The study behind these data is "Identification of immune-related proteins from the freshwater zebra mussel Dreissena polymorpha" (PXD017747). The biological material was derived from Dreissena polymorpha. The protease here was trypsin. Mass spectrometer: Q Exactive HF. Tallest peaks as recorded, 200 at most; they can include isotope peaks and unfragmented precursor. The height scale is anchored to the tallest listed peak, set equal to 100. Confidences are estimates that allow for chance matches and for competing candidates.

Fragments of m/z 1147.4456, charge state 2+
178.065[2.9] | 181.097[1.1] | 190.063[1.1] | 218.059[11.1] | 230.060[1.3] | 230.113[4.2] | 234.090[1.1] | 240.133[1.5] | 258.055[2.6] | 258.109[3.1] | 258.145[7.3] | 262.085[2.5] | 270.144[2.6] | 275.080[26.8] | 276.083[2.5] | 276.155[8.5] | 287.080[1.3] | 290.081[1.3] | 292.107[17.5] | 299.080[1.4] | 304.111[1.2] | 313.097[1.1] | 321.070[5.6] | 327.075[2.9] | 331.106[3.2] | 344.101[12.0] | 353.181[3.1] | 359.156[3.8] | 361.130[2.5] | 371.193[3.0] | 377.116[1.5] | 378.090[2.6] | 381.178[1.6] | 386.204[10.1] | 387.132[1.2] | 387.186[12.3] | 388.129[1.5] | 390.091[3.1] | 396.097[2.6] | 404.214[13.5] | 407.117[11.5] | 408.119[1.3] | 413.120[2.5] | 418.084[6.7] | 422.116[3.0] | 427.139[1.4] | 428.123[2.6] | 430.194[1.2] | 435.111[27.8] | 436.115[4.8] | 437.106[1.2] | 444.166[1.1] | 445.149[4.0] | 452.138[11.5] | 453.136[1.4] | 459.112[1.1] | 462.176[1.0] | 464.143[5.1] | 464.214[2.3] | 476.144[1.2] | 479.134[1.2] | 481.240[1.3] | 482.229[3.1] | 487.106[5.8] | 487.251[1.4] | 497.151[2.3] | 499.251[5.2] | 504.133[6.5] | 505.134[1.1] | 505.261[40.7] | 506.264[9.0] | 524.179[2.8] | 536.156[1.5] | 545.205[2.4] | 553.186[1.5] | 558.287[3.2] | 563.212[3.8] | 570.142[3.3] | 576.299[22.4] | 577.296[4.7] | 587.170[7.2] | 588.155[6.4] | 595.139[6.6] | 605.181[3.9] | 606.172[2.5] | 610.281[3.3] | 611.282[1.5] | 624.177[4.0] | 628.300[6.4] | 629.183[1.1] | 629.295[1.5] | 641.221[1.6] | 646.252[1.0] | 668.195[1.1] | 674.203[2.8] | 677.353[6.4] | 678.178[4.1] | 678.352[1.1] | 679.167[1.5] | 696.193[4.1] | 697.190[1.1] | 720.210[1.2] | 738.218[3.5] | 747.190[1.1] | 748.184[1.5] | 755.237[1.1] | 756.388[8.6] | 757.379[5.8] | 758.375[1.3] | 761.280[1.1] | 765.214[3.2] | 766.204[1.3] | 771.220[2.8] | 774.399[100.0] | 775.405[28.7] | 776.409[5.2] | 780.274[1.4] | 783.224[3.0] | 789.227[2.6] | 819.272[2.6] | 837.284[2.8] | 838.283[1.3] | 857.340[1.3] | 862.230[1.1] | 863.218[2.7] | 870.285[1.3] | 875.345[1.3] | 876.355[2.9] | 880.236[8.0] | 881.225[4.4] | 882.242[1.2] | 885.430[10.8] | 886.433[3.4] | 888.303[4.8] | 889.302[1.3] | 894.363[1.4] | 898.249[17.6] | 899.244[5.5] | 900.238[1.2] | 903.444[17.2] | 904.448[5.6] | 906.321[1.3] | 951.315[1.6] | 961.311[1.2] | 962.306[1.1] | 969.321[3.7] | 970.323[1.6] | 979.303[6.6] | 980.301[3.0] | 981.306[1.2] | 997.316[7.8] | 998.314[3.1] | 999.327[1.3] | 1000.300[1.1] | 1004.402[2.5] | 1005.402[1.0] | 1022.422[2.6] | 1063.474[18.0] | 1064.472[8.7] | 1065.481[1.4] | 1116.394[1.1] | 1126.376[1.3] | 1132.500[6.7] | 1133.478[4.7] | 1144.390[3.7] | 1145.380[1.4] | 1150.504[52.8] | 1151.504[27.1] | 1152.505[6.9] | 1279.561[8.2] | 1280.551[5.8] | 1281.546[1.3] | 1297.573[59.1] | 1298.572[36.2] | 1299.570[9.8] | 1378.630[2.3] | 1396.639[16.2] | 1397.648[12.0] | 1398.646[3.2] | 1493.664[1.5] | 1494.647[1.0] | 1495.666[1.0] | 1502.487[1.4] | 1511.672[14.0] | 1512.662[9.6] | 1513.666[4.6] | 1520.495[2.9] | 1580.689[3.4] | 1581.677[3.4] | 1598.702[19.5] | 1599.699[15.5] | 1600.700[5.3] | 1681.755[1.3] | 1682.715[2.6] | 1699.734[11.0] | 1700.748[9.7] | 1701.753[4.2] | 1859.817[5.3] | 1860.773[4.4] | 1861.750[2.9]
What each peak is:
190.063: a2
218.059: b2
230.113: internal TQ
234.090: internal C(+57.02)T-CO
258.109: internal QE
258.145: y2-H2O
262.085: internal C(+57.02)T
270.144: internal PTA
275.080: b3
276.083: b3 13C
276.155: y2
290.081: internal C(+57.02)E
321.070: internal C(+57.02)C(+57.02)
359.156: internal TQE
371.193: internal PTAT
378.090: internal GC(+57.02)C(+57.02)
386.204: y3-H2O
387.132: internal C(+57.02)EP
387.186: y3-NH3
404.214: y3
407.117: a4
408.119: a4 13C
422.116: internal C(+57.02)C(+57.02)T
430.194: internal ATQE
435.111: b4
436.115: b4 13C
464.143: internal C(+57.02)TSD
479.134: internal GC(+57.02)C(+57.02)T
487.251: y4-H2O
499.251: internal PTATQ
505.261: y4
506.264: y4 13C
524.179: internal FSC(+57.02)E
558.287: y5-H2O
576.299: y5
595.139: b5
668.195: a6
677.353: y6
678.178: b6-H2O
678.352: y6 13C
696.193: b6
697.190: b6 13C
756.388: y7-H2O
757.379: y7-NH3
765.214: b7-H2O
774.399: y7
775.405: y7 13C
776.409: y7 13C2
783.224: b7
880.236: b8-H2O
885.430: y8-H2O
886.433: y8-H2O 13C
898.249: b8
899.244: b8 13C
903.444: y8
904.448: y8 13C
969.321: a9
970.323: a9 13C
979.303: b9-H2O
980.301: b9-H2O 13C
981.306: b9-H2O 13C2
997.316: b9
998.314: b9 13C
1063.474: y9
1064.472: y9 13C
1065.481: y9 13C2
1116.394: a10
1126.376: b10-H2O
1132.500: y10-H2O
1133.478: y10-NH3
1144.390: b10
1150.504: y10
1151.504: y10 13C
1152.505: y10 13C2
1279.561: y11-H2O
1297.573: y11
1298.572: y11 13C
1299.570: y11 13C2
1378.630: y12-H2O
1396.639: y12
1397.648: y12 13C
1398.646: y12 13C2
1493.664: y13-H2O
1494.647: y13-NH3
1502.487: b13-H2O
1511.672: y13
1512.662: y13 13C
1513.666: y13 13C2
1520.495: b13
1580.689: y14-H2O
1598.702: y14
1599.699: y14 13C
1600.700: y14 13C2
1682.715: y15-NH3
1699.734: y15
1700.748: y15 13C
1701.753: y15 13C2
Leading candidate: C(+57.02)GGC(+57.02)C(+57.02)TSDVFSC(+57.02)EPTATQEK - 0.98
Formula: C89H140N26O37S4
Error: +0.5 ppm
Explained intensity: 77%
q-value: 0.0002
Source protein: Platelet-derived growth factor (PDGF) family profile domain-containing protein (DPMN_116218, A0A9D4QTC7)
Protein positions: 110-129
Precursor neutral mass: 2292.877 Da